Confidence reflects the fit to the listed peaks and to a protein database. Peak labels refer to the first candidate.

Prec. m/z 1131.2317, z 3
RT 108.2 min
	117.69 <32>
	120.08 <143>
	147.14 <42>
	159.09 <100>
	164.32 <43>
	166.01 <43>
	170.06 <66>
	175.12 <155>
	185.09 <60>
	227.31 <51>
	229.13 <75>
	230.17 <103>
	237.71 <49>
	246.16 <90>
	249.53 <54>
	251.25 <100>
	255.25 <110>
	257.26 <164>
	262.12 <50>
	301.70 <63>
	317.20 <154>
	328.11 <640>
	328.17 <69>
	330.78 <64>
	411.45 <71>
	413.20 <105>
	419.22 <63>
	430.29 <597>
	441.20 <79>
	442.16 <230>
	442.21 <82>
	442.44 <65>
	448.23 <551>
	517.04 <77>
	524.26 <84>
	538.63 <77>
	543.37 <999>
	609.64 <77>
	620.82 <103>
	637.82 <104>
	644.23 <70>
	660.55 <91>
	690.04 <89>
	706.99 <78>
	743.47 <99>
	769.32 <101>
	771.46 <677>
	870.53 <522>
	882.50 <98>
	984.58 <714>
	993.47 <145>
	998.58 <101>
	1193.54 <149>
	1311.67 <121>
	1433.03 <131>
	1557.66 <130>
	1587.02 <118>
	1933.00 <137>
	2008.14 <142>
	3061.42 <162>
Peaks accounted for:
175.12	y1
246.16	y2
448.23	y4
1193.54	y11
317.20	b1
430.29	b2
543.37	b3
771.46	b5
870.53	b6
984.58	b7
229.13	y2-NH3
743.47	a5
262.12	int(FGG)
328.11	int(PDD)
328.17	int(PMV)
441.20	int(PDDI)
442.16	int(NPDD)
442.21	int(PMVN)
120.08	imm F
159.09	imm W
230.17	tag ion
Match: (+229.16)-SLLPMVNPDDIVFGGWDISNMNLADAMAR
Reliability: probable
Modified residues: a TMT 6/10/11-plex tag on the N-terminus | Elemental formula: C146[13C]4H236N37[15N]O45S3 | Monoisotopic mass: 3390.6613 Da | Share of listed intensity explained: 64% | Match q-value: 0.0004 | Protein's organism: Pisum sativum | Residues whose order the peaks leave open: P4-M5, P8-I18, S19-D25, A26-M27

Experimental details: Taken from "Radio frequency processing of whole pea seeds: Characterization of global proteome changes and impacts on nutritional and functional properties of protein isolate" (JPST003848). The sample comes from Lathyrus oleraceus subsp. oleraceus. Digested with trypsin. Instrument for these spectra: Q Exactive.